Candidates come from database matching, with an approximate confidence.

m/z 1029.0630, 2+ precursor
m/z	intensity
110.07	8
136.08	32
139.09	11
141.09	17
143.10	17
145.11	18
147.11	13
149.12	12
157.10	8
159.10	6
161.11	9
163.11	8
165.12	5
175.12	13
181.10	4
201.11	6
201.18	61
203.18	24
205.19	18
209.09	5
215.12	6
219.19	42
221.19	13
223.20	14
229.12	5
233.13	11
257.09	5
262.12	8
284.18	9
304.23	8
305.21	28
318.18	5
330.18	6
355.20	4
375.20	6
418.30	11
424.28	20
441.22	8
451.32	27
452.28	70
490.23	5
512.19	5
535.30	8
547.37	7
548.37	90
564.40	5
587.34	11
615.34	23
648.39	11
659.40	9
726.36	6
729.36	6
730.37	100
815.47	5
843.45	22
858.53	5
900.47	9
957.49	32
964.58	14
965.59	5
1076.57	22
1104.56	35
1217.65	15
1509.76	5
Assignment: (+304.21)-FYDIGGFLYEPK(+304.21)
Assignment confidence: 99%
Mods: an iTRAQ 8-plex tag on the N-terminus and an iTRAQ 8-plex tag on K12; Molecular formula: C86[13C]14H145N19[15N]2O25; Theoretical neutral mass: 2056.1131 Da; Precursor error: -0.8 ppm; Bond coverage: 10 of 11; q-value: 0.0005; Protein match: Uncharacterized protein (PTTT1_LOCUS42662, A0A8J9TK28); Protein positions: 12-23; Protein's organism: Phaeodactylum tricornutum; Precursor neutral mass: 2056.111 Da
Ion assignments: 136.08 imm. Y | 229.12 internal-DI | 262.12 internal-GGF | 305.21 tag ion | 375.20 internal-IGGF | 424.28 a1 | 451.32 y1 | 452.28 b1 | 548.37 y2 | 587.34 a2 | 615.34 b2 | 659.40 y3-H2O | 730.37 b3 | 843.45 b4 | 900.47 b5 | 957.49 b6 | 1104.56 b7 | 1217.65 b8 | 1509.76 b10

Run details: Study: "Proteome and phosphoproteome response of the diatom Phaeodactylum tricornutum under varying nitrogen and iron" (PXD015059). Sample source (organism): Phaeodactylum tricornutum. The sample: material: cells. Digest: trypsin. MS used: LTQ Orbitrap Velos.